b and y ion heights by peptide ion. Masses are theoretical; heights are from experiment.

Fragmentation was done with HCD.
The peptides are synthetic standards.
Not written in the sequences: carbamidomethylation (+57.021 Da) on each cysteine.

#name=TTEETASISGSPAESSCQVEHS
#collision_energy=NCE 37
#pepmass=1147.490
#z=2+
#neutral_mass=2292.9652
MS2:
* 203.103 (36) b2
* 243.109 (81) y2
* 332.145 (33) b3
* 372.151 (49) y3
* 461.188 (34) b4
* 471.220 (30) y4
* 562.235 (41) b5
* 599.278 (24) y5
* 633.273 (16) b6
* 720.305 (14) b7
* 759.309 (27) y6
* 846.341 (33) y7
* 933.373 (63) y8
* 1062.416 (18) y9
* 1133.453 (12) y10
* 1230.505 (100) y11
* 1317.538 (17) y12
* 1374.559 (33) y13
* 1461.591 (47) y14

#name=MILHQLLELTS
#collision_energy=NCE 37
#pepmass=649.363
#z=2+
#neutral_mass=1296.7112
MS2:
* 104.052 (6) immonium M
* 106.050 (8) y1
* 207.098 (69) y2
* 245.132 (13) b2
* 368.712 (7) b6^2
* 495.275 (40) b4
* 623.333 (77) b5
* 736.417 (100) b6
* 849.502 (54) b7
* 978.544 (81) b8
* 1091.628 (8) b9

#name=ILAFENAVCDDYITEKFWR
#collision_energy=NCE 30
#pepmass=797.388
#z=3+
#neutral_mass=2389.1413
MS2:
* 175.119 (36) y1
* 227.175 (100) b2
* 298.213 (52) b3
* 508.267 (24) y3
* 759.404 (28) b7
* 766.846 (52) y11^2
* 816.380 (66) y12^2
* 851.898 (43) y13^2
* 866.452 (47) y6
* 908.920 (48) y14^2
* 973.441 (58) y15^2
* 979.536 (26) y7
* 1046.975 (29) y16^2
* 1082.494 (89) y17^2
* 1142.599 (23) y8
* 1532.684 (59) y11

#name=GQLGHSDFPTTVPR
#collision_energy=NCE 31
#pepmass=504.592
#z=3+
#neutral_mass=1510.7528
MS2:
* 175.119 (18) y1
* 186.087 (49) b2
* 186.124 (5) y3^2
* 272.172 (36) y2
* 299.171 (5) b3
* 335.698 (77) y6^2
* 371.240 (20) y3
* 470.220 (5) b9^2
* 472.288 (92) y4
* 493.252 (22) b5
* 520.743 (5) b10^2
* 573.336 (100) y5
* 578.791 (11) y10^2
* 580.284 (12) b6
* 607.302 (10) y11^2
* 663.844 (22) y12^2
* 670.388 (63) y6
* 695.311 (39) b7
* 817.457 (7) y7
* 842.379 (70) b8
* 1019.516 (8) y9